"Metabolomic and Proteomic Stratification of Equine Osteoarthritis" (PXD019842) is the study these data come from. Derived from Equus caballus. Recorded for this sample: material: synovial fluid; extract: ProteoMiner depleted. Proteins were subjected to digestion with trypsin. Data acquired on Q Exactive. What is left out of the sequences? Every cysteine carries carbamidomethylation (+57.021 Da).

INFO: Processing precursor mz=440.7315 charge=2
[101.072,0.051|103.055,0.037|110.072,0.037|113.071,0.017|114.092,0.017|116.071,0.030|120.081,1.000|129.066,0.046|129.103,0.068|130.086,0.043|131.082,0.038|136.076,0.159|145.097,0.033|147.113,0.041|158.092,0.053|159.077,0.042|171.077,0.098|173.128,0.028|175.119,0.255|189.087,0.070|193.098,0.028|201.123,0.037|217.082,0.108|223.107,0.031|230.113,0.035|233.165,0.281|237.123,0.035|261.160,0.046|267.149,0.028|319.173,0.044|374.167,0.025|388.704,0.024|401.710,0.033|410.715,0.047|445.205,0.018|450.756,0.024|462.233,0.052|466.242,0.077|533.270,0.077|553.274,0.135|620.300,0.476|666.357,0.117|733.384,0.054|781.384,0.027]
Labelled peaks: 175.12 = y(1) +R; 462.23 = y(4) +ATD; 533.27 = y(5) +A; 620.30 = y(6) +S; 733.38 = y(7) +L; 261.16 = b(2) +FL; 158.09 = y(1)-NH3; 374.17 = y(3)-NH3; 445.21 = y(4)-NH3; 223.11 = y(4)-NH3^2; 233.17 = a(2); 131.08 = internal SA-CO; 159.08 = internal SA; 173.13 = internal LS-CO; 201.12 = internal LS; 230.11 = internal SAA; 120.08 = imm F
Proposed sequence: FLSAATDR 99%
PTMs: none
Formula: C38H61N11O13
Calculated mass: 879.4450 Da
Precursor mass error: +3.9 ppm
Bonds covered: 5 of 7
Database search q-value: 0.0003
From protein: Complement C3 (C3, A0A9L0RG95)
Observed mass: 879.448 Da
Stretches of unproven order: A5-D7
Probably co-isolated: TDLSFGSR (2+, m/z 441.72): 217.08 = b(2); 319.17 = y(3); 466.24 = y(4); 553.27 = y(5); 666.36 = y(6); 781.38 = y(7)